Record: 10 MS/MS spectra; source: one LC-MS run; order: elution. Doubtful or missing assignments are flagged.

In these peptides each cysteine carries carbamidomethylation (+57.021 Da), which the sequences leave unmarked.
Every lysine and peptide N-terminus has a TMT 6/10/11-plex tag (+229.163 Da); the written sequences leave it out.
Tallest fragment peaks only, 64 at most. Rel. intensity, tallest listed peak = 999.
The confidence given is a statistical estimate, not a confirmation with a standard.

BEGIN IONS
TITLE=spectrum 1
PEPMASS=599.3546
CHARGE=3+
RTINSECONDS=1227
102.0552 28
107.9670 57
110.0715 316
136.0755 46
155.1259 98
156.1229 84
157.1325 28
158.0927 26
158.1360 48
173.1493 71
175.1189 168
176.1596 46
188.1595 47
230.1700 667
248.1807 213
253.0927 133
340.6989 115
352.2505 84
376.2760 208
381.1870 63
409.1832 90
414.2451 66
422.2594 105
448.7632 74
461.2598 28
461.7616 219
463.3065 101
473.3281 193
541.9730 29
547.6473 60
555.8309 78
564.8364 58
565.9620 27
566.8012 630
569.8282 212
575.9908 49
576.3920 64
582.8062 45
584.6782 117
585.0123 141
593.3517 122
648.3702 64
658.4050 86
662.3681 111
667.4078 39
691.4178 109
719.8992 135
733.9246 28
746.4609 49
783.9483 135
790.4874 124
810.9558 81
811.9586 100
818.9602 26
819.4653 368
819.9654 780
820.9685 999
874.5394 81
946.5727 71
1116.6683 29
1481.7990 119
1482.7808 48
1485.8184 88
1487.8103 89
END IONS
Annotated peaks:
- y_1 +K, 376.2760
- y_2 +P, 473.3281
- y_4 +AN, 658.4050
- y_6^2+ +IE[+21.9819], 461.7616
- b_4, 874.5394
- b_6^2+ +IE[+21.9819], 569.8282
- b_8^2+ +AN, 662.3681
- parent-18^3+, 593.3517
- imm. E, 102.0552
- tag ion, 230.1700
Peptide: TGKEIEANPK and a sodium ion in place of a proton (+21.982 Da), position not fixed by the fragments, 0.30 or something unlisted, 0.70

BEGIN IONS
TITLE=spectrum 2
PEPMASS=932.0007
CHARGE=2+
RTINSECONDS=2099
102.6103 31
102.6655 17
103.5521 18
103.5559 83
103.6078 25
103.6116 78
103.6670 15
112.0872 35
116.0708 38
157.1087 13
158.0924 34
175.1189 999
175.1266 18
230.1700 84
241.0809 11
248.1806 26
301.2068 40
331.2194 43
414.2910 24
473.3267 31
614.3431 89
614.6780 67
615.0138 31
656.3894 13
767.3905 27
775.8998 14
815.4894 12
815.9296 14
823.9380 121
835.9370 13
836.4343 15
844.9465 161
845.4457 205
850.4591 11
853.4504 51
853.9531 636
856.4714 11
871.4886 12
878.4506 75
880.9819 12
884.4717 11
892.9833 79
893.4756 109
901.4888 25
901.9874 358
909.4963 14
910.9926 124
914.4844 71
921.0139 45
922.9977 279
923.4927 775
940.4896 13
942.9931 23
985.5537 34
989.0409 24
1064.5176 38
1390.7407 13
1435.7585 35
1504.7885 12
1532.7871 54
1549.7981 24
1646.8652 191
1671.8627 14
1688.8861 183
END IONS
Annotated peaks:
- y_1 +R, 175.1189
- y_2 +R, 331.2194
- b_1 +A, 301.2068
- b_2 +L, 414.2910
- b_4 +QN, 656.3894
- b_6 +AE, 856.4714
- b_8 +GE[+21.9819], 1064.5176
- b_13, 1532.7871
- b_14 +R, 1688.8861
- b_14^2+, 844.9465
- y_1-18, 157.1087
- y_1-17, 158.0924
- b_14-17, 1671.8627
- b_14-18^2+, 835.9370
- b_14-17^2+, 836.4343
- a_13, 1504.7885
- parent-18^2+, 922.9977
- parent-17^2+, 923.4927
- imm. R-17, 112.0872
- tag ion, 230.1700
- b_14^2+ M+1, 845.4457
Peptide: ALQNAEGEVAALNRR + a sodium ion in place of a proton (+21.982 Da) (site open), 0.90
Protein match: Tropomyosin (A4URH3)
Position in protein: 77-91

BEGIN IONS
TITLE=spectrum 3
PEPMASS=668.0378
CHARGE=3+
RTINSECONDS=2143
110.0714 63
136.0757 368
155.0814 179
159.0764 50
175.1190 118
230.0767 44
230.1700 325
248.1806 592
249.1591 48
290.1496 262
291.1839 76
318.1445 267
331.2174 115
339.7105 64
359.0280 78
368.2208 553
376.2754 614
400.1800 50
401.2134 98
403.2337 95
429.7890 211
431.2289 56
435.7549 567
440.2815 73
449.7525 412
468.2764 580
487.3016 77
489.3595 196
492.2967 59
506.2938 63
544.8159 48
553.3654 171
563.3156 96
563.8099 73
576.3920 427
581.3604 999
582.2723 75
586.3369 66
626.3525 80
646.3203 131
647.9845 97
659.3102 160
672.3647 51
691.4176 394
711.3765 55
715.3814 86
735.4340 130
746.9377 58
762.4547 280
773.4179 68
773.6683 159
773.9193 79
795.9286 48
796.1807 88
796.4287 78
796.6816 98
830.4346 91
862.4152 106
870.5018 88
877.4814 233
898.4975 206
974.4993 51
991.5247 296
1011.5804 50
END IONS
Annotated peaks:
- y_1 +K, 376.2754
- y_2 +I, 489.3595
- y_3 +S, 576.3920
- y_4 +D, 691.4176
- y_5 +A, 762.4547
- y_6 +N[+0.9840], 877.4814
- y_7 +N, 991.5247
- y_11^2+, 711.3765
- b_1 +T, 331.2174
- b_2 +H, 468.2764
- b_3 +L, 581.3604
- b_3^2+, 291.1839
- b_4^2+ +P, 339.7105
- b_5 +G, 735.4340
- b_5^2+, 368.2208
- b_6 +Y, 898.4975
- b_6^2+, 449.7525
- b_7 +I, 1011.5804
- b_7^2+, 506.2938
- b_8^2+ +N, 563.3156
- y_7-17, 974.4993
- a_2, 440.2815
- a_3, 553.3654
- a_6, 870.5018
- int PG, 155.0814
- int NN[+0.9840], 230.0767
- int PGY, 318.1445
- int LPGY, 431.2289
- imm. H, 110.0714
- imm. Y, 136.0757
- tag ion, 230.1700
Peptide: THLPGYINN[+0.9840]ADSIK, 0.98
Molecular formula: C84[13C]8H146N20[15N]2O27
Protein match: Peroxiredoxin-5 (Prx5, A0A7G3WD94)
Position in protein: 75-88
Order taken from the database: none

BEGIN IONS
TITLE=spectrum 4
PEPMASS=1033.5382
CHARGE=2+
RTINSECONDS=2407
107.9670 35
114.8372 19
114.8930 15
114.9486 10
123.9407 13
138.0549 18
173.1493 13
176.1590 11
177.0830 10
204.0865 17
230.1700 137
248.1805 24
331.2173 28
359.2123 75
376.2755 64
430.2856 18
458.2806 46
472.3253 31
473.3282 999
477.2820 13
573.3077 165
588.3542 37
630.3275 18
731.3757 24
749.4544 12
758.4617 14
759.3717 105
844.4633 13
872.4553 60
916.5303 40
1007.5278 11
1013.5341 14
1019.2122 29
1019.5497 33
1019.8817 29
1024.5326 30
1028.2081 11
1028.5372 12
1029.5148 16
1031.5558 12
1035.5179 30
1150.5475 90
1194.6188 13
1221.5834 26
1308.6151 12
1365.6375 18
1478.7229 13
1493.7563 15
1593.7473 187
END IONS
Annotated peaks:
- y_1 +K, 376.2755
- y_2 +P, 473.3282
- y_3 +D, 588.3542
- y_5 +GI, 758.4617
- y_7 +AS, 916.5303
- y_8 +N[+0.9840], 1031.5558
- y_9 +Y, 1194.6188
- y_12 +GEI, 1493.7563
- b_1 +E, 359.2123
- b_2 +V, 458.2806
- b_3 +D, 573.3077
- b_4 +G, 630.3275
- b_5 +E, 759.3717
- b_6 +I, 872.4553
- b_7 +Y, 1035.5179
- b_8 +N[+0.9840], 1150.5475
- b_9 +A, 1221.5834
- b_10 +S, 1308.6151
- b_11 +G, 1365.6375
- b_12 +I, 1478.7229
- b_13 +D, 1593.7473
- a_1, 331.2173
- a_2, 430.2856
- a_5, 731.3757
- a_6, 844.4633
- a_7, 1007.5278
- parent-18^2+, 1024.5326
- tag ion, 230.1700
Peptide: EVDGEIYN[+0.9840]ASGIDPK, 0.99
Molecular formula: C85[13C]8H146N18[15N]2O32
Order taken from the database: none

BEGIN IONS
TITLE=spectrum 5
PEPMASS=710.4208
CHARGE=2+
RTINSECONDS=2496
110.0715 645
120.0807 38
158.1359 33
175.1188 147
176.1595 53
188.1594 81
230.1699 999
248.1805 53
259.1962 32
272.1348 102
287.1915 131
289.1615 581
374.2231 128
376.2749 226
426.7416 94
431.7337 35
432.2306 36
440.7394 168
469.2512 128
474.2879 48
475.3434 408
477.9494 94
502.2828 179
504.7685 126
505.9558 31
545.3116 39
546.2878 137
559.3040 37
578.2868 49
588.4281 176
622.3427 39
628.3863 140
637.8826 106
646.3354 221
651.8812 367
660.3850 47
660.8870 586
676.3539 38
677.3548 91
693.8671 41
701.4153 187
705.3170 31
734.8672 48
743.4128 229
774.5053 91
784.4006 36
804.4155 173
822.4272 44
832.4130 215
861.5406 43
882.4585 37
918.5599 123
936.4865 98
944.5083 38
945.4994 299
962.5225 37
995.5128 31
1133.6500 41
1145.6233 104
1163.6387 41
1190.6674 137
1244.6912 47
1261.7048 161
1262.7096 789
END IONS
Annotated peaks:
- y_2 +KV, 475.3434
- y_3 +I, 588.4281
- y_4 +W, 774.5053
- y_5 +S, 861.5406
- y_6 +G, 918.5599
- y_8 +SQ, 1133.6500
- b_1 +G, 287.1915
- b_2 +S, 374.2231
- b_3 +Q, 502.2828
- b_4 +G, 559.3040
- b_5 +S, 646.3354
- b_6 +W, 832.4130
- b_7 +I, 945.4994
- b_8^2+ +K, 651.8812
- a_1, 259.1962
- a_3, 474.2879
- a_6, 804.4155
- parent-18^2+, 701.4153
- tag ion, 230.1699
Peptide: GSQGSWIKV, 0.99
Molecular formula: C59[13C]8H108N14[15N]2O17
Protein match: Etse (Etse, A0AAU6S4G7)
Position in protein: 1110-1118
Order taken from the database: none

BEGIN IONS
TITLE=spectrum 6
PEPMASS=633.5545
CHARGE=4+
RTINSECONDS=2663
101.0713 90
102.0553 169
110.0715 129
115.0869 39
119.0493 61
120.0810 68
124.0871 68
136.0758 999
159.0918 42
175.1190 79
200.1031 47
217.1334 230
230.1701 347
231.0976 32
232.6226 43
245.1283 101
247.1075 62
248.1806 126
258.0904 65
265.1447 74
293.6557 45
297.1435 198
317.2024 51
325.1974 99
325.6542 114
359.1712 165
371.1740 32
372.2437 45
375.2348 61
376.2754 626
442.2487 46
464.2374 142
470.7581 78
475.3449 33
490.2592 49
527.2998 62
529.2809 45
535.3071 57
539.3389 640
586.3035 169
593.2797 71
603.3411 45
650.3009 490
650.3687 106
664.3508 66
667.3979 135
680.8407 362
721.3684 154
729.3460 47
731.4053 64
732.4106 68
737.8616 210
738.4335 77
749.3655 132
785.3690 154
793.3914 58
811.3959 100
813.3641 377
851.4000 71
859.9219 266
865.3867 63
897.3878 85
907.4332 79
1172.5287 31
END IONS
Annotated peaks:
- y_1 +K, 376.2754
- y_2 +Y, 539.3389
- y_3 +Q, 667.3979
- y_4 +A, 738.4335
- y_9^2+, 680.8407
- y_10^2+ +N, 737.8616
- y_11^2+ +F, 811.3959
- y_12^2+ +P, 859.9219
- b_1 +S, 317.2024
- b_2 +M[+15.9949], 464.2374
- b_3 +E, 593.2797
- b_4 +G, 650.3009
- b_5 +Y, 813.3641
- y_3-17, 650.3687
- y_10-17^2+, 729.3460
- b_3-64, 529.2809
- b_4-64, 586.3035
- b_5-64, 749.3655
- a_5, 785.3690
- int AQ, 200.1031
- int PF-28, 217.1334
- int PF, 245.1283
- int PC, 258.0904
- int PFN, 359.1712
- int PCL, 371.1740
- imm. Q, 101.0713
- imm. E, 102.0553
- imm. F, 120.0810
- imm. Y, 136.0758
- tag ion, 230.1701
Peptide: SM[+15.9949]EGYPFNPCLTEAQYK plus a sodium ion in place of a proton (+21.982 Da), site not determined, 0.90
Protein match: Arginine kinase (Q9NH48)
Position in protein: 130-146

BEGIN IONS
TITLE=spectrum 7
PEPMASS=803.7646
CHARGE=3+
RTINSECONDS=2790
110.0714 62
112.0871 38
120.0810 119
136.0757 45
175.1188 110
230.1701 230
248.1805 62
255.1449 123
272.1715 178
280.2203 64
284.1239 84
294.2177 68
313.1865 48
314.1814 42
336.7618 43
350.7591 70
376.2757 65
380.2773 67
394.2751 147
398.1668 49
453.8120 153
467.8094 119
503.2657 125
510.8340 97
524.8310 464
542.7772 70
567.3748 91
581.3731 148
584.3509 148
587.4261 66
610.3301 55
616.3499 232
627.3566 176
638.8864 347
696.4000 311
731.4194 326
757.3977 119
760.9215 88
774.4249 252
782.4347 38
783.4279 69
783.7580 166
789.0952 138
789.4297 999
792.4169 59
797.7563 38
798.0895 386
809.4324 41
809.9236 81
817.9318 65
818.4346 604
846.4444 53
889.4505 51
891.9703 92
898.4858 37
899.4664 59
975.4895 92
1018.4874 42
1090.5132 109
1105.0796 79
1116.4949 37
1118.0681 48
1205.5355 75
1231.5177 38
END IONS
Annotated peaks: no ion series assigned
Peptide: none found

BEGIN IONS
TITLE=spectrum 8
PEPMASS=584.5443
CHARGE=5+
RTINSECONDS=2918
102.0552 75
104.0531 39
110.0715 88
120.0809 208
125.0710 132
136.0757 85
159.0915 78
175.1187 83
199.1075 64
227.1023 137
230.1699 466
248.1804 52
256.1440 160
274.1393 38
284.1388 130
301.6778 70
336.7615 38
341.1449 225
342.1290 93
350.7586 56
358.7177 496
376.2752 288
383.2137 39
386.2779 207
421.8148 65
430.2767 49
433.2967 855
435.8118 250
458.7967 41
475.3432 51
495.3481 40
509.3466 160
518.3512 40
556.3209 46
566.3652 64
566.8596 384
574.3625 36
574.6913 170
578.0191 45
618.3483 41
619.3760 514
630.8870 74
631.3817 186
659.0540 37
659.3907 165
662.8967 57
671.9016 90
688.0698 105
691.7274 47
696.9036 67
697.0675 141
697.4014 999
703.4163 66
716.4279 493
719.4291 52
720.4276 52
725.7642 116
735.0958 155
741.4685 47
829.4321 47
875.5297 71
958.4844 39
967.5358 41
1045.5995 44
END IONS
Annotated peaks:
- y_1 +K, 376.2752
- y_2 +G, 433.2967
- y_3 +W, 619.3760
- y_4 +P, 716.4279
- y_4^2+, 358.7177
- b_2^2+ +KI, 350.7586
- b_3^2+ +A, 386.2779
- b_4^2+ +V, 435.8118
- b_5^2+ +F, 509.3466
- b_6^2+ +N[+0.9840], 566.8596
- b_7^2+ +E, 631.3817
- b_8^2+ +M, 696.9036
- b_9^2+ +K, 875.5297
- b_11^3+ +PE, 659.3907
- b_12^2+ +N, 1045.5995
- b_12^3+, 697.4014
- b_13^3+ +I, 735.0958
- y_3-17^2+, 301.6778
- int PE-28, 199.1075
- int PE, 227.1023
- int PW-28, 256.1440
- int PW, 284.1388
- int PEN, 341.1449
- int EMK, 618.3483
- imm. E, 102.0552
- imm. M, 104.0531
- imm. F, 120.0809
- imm. W, 159.0915
- tag ion, 230.1699
Peptide: KIAVFN[+0.9840]EMKPENIPWGK, 0.98
Molecular formula: C125[13C]16H224N26[15N]4O33S
Protein match: Glyceraldehyde-3-phosphate dehydrogenase (D7RF64)
Position in protein: 70-86
Order taken from the database: K1-I2, P10-E11

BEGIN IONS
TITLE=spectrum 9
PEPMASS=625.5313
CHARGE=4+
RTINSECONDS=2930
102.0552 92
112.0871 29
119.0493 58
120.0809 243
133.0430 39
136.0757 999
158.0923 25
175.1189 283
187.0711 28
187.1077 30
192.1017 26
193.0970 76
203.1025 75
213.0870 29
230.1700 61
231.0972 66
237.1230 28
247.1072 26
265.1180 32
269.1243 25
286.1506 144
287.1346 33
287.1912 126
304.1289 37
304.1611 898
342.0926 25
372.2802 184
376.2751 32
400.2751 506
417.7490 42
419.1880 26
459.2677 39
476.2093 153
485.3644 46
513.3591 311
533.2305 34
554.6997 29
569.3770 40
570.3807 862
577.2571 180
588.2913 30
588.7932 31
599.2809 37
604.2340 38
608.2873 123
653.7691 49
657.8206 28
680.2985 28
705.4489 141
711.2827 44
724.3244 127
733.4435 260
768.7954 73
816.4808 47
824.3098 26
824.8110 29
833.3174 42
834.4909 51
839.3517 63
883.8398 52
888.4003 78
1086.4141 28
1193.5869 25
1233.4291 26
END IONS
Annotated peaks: no ion series assigned
Peptide: no confident match

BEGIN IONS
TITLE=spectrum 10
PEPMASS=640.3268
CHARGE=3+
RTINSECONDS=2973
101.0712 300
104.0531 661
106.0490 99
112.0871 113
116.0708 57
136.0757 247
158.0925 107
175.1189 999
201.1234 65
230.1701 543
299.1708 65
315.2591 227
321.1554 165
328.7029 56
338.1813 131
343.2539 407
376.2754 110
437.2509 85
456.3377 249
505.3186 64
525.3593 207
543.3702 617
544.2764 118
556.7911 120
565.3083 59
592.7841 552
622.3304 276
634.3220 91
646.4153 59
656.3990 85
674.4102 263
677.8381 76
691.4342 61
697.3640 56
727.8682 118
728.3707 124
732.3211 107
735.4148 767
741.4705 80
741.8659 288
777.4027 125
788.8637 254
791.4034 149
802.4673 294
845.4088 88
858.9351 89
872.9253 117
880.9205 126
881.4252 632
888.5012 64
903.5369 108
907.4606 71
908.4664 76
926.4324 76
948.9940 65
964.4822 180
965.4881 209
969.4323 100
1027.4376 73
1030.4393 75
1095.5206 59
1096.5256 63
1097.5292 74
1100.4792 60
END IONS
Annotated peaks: no ion series assigned
Peptide: no reliable match

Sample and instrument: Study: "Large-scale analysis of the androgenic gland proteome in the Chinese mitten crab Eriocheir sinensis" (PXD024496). The biological material was derived from Eriocheir sinensis. Proteome profiling of the androgenic gland of the Chinese mitten crab, part of a genome project that combined multiple omics to study sexual development. Androgenic gland samples from three crabs were analysed with no experimental groups. Androgenic glands ground in liquid nitrogen, sonicated in lysis buffer, proteins digested; peptides likely fractionated and analysed by LC-MS/MS on a Q Exactive HF. The sample: material: androgenic gland. The proteins had been digested by trypsin. Acquisition details: instrument Q Exactive HF, fragmentation HCD.